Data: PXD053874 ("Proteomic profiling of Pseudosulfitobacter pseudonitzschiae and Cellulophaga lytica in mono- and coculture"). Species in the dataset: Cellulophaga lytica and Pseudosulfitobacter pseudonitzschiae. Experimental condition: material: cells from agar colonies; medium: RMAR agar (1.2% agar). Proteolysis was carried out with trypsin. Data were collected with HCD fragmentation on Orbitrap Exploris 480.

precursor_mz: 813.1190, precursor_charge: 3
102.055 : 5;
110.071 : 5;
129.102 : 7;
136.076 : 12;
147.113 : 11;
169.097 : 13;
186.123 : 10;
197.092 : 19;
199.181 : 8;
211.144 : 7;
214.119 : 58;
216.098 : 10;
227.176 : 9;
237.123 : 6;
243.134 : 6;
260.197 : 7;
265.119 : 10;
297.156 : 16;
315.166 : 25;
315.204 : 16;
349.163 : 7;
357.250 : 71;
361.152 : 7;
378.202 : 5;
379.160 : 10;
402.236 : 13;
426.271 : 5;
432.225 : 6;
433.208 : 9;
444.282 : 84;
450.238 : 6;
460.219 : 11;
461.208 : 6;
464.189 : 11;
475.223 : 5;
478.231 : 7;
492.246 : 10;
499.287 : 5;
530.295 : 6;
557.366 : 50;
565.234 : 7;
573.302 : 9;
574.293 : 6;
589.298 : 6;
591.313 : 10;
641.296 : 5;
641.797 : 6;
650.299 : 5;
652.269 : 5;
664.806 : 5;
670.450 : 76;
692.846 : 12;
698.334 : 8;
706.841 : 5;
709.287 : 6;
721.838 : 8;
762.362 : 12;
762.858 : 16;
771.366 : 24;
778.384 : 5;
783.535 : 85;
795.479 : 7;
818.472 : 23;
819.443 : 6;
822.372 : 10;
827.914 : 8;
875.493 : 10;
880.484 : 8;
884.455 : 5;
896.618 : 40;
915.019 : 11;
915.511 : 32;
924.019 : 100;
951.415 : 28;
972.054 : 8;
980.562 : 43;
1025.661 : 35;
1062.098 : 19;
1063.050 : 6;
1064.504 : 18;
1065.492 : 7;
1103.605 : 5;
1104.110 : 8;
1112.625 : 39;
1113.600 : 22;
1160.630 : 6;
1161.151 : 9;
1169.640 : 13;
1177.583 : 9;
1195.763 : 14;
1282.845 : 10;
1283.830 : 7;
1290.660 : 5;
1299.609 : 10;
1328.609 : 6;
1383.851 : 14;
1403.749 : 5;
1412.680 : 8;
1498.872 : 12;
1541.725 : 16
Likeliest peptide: VNTYLPNHDTSGLEILILSPLK (almost certain)
Calculated monoisotopic mass: 2436.3264 Da; Source protein: Isocitrate dehydrogenase [NADP] (Celly_0015, F0RFA8); Location: 498-519
Marked peaks:
  102.06 E immonium
  110.07 H immonium
  129.10 y1-H2O
  136.08 Y immonium
  147.11 y1
  186.12 a2
  197.09 b2-NH3
  199.18 internal IL-CO
  211.14 internal LP
  214.12 b2
  216.10 internal NT
  227.18 internal IL
  237.12 internal TY-CO
  243.13 internal LE
  260.20 y2
  265.12 internal TY
  297.16 b3-H2O
  315.17 b3
  349.16 internal PNH
  357.25 y3
  361.15 internal NTY-H2O
  378.20 internal TYL
  379.16 internal NTY
  426.27 y4-H2O
  444.28 y4
  450.24 a4
  460.22 b4-H2O
  461.21 b4-NH3
  464.19 internal PNHD
  478.23 b4
  492.25 internal NTYL
  557.37 y5
  565.23 internal PNHDT
  573.30 b5-H2O
  574.29 b5-NH3
  591.31 b5
  641.30 b12-H2O(2+)
  641.80 b12-NH3(2+)
  650.30 b12(2+)
  652.27 internal PNHDTS
  670.45 y6
  698.33 b13-NH3(2+)
  706.84 b13(2+)
  762.36 b14-H2O(2+)
  762.86 b14-NH3(2+)
  771.37 b14(2+)
  783.54 y7
  818.47 y15(2+)
  827.91 b15(2+)
  875.49 y16(2+)
  884.46 b16(2+)
  896.62 y8
  915.02 y17-H2O(2+)
  915.51 y17-NH3(2+)
  924.02 y17(2+)
  972.05 y18-NH3(2+)
  980.56 y18(2+)
  1025.66 y9
  1062.10 y19(2+)
  1103.61 y20-H2O(2+)
  1104.11 y20-NH3(2+)
  1112.63 y20(2+)
  1160.63 y21-H2O(2+)
  1169.64 y21(2+)
  1195.76 y11
  1299.61 b12
  1383.85 y13
  1412.68 b13
  1498.87 y14
  1541.73 b14